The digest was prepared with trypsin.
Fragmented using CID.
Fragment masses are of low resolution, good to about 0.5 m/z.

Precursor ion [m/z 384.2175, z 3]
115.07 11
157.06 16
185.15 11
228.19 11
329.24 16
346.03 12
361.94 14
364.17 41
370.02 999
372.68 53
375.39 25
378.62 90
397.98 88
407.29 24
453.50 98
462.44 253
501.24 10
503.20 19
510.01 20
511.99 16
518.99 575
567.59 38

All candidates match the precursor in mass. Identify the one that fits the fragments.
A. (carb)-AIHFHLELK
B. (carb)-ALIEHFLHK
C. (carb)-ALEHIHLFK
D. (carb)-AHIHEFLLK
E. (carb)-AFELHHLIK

Best fit: C
Looking at matched b and y ions, we get 6 for A, 5 for B, 9 for C, 3 for D and 4 for E.

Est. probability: 85%
What each peak is: y3 (407.29); y6++ (397.98); y7++ (462.44); y8++ (518.99); b6++ (372.68); y7-H2O++ (453.50); y8-H2O++ (510.01); precursor-H2O+++ (378.62)